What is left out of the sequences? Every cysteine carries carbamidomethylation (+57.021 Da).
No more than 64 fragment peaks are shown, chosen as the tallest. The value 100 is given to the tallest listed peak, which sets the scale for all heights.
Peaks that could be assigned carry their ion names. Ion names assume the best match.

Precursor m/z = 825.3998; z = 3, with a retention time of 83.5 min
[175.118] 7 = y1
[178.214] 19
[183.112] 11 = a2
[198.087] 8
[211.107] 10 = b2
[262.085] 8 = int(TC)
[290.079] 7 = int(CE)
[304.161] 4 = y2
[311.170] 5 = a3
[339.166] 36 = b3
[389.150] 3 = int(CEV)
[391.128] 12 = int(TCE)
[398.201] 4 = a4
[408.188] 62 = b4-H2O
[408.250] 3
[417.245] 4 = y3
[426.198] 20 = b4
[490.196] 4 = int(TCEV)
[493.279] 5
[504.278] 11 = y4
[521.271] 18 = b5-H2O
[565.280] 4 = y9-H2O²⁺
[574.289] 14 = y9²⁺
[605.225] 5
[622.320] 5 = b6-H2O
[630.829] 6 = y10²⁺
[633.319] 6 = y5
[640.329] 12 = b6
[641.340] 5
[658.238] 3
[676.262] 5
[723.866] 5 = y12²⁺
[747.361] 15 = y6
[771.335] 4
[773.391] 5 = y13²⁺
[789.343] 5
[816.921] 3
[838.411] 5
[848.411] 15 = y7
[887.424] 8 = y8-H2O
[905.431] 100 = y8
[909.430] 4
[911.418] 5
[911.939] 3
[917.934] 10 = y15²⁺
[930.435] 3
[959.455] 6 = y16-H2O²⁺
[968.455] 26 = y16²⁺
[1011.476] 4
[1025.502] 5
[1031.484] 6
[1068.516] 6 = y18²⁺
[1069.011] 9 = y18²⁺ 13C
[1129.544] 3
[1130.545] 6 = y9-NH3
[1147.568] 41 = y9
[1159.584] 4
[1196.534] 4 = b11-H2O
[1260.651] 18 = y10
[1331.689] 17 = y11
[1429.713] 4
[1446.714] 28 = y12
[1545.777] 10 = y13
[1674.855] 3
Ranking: {"(-17.03)-QVQSLTCEVDALK(+114.04)GTNESLER": "very high"}
Mods: cyclisation to pyroglutamate on the N-terminus and a diglycine remnant of ubiquitin on K13
Formula: C101H168N30O40S
Calculated mass: 2473.1755 Da
Matched intensity: 84%
Bond coverage: 18 of 20
From protein: Vimentin (VIM, P08670)
Species: Homo sapiens

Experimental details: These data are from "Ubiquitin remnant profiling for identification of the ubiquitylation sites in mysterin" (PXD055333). Sample from Homo sapiens. Recorded for this sample: strain: HEK293T; material: cells; genotype: mysterin RING finger and ATPase mutant (H4014N/K2426A/K2775A) overexpression; extract: K-ε-GG ubiquitin remnant peptide enrichment. The protease here was trypsin. The spectra come from Orbitrap Fusion Lumos, and fragmentation was by HCD.